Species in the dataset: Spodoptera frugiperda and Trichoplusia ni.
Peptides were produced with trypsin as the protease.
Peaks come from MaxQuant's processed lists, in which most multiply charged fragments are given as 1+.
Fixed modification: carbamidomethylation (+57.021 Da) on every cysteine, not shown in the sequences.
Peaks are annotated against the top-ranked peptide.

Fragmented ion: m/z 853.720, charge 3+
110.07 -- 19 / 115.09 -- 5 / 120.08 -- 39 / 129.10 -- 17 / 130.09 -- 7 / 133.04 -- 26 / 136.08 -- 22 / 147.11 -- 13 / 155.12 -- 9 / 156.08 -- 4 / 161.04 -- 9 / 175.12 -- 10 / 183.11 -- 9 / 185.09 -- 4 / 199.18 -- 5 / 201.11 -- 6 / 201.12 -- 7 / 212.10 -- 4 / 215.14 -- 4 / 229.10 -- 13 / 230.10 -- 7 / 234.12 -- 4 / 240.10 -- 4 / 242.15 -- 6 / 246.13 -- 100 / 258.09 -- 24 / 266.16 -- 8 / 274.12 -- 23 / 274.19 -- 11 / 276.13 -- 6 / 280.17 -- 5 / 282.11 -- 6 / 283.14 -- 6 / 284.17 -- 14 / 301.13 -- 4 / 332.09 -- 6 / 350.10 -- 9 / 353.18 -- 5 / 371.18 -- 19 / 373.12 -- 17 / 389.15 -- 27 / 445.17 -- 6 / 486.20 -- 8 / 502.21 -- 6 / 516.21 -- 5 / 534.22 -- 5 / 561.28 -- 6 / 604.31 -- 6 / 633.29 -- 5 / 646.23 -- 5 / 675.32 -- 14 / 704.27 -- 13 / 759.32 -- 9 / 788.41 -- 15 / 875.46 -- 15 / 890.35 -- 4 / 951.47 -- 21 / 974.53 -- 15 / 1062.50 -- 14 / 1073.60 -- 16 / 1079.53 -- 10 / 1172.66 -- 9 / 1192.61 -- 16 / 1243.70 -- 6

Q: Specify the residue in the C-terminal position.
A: It is lysine (K).

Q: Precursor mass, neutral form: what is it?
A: 2558.138 Da, obtained as 3 × (m/z − 1.00728).

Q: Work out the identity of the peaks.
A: 147.11 = y1+, 284.17 = y2+, 561.28 = y4+, 675.32 = y5+, 788.41 = y6+, 951.47 = y7+, 1079.53 = y8+, 1192.61 = y9+, 274.12 = b2+, 389.15 = b3+, 486.20 = b4+, 646.23 = b5+, 759.32 = b6+, 890.35 = b7+, 129.10 = y1-H2O+, 130.09 = y1-NH3+, 266.16 = y2-H2O+, 1062.50 = y8-NH3+, 133.04 = a1+, 246.13 = a2+, 230.10 = int(PC-CO), 242.15 = int(QL), 258.09 = int(PC), 276.13 = int(FQ), 301.13 = int(YH), 371.18 = int(PCL), 373.12 = int(DPC), 502.21 = int(PCLM), 704.27 = int(PCLMSD), 110.07 = Imm-H, 120.08 = Imm-F, 136.08 = Imm-Y

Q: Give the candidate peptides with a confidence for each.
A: CIDPCLMSDFQLQYLNNYHK [99%]

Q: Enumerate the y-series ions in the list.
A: y1, y2, y4, y5, y6, y7, y8 and y9.

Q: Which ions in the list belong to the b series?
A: b2, b3, b4, b5, b6 and b7.

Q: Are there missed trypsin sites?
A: No, none.